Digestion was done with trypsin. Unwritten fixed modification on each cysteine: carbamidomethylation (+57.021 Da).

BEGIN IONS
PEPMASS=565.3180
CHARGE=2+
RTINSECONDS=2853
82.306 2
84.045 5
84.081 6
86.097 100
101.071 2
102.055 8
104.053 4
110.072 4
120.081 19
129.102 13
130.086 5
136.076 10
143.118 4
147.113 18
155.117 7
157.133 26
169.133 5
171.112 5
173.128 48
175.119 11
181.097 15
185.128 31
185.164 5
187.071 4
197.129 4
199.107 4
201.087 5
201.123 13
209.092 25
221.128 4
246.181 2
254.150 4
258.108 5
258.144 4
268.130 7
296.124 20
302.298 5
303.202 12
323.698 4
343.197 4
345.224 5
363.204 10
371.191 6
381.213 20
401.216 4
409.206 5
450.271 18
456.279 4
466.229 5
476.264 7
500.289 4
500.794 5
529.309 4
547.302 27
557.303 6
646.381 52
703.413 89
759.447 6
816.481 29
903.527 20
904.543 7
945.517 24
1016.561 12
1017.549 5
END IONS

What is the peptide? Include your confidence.
#1 IAEGLVAMAVR (fairly confident, 90%)

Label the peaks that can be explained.
mz,ion
86.097,Imm-L/I
185.128,b2
816.481,y8
547.302,y5
157.133,a2
945.517,y9
1016.561,y10
175.119,y1
102.055,Imm-E
476.264,y4
371.191,b4
759.447,y7
345.224,y3
84.045,Imm-E-H2O
258.108,internal AEG
343.197,a4
104.053,Imm-M
Likely co-fragmented peptide: EPSLGPVFGVK (2+, m/z 565.32): y1 147.113, y2 246.181, y3 303.202, y4 450.271, y7 703.413, y9 903.527